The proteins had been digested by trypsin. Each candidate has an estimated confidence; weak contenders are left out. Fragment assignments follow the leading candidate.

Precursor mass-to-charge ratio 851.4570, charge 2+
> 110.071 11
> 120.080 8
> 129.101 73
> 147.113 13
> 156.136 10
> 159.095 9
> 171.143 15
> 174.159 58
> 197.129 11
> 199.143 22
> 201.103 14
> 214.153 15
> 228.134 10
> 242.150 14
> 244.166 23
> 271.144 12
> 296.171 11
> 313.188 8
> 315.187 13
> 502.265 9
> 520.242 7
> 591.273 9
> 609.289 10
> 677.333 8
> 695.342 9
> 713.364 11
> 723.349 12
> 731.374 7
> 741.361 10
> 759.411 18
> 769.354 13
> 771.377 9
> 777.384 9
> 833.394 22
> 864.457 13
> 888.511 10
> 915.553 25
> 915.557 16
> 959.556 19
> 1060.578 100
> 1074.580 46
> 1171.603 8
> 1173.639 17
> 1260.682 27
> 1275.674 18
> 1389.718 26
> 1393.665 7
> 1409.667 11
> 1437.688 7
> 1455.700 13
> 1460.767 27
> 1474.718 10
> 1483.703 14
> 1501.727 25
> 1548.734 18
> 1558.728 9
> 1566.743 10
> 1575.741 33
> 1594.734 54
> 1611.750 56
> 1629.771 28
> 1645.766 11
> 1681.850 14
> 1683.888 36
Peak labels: 888.511 -> y8; 959.556 -> y9 +A; 1074.580 -> y10 +D; 1173.639 -> y11 +V; 1260.682 -> y12 +S; 1389.718 -> y13 +E; 1460.767 -> y14 +A; 242.150 -> b2 +QL; 313.188 -> b3 +A; 214.153 -> a2
Shortlist:
* QLAESVDAESGLLTLR, 90%
Modified residues: none
Formula: C72H124N20O27
Calculated mass: 1700.8945 Da
Error: +2.9 ppm
Cleavages seen: 7 of 15
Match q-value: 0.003
Neutral mass: 1700.899 Da
Order not fixed by the main ion series: Q1-L2, E9-R16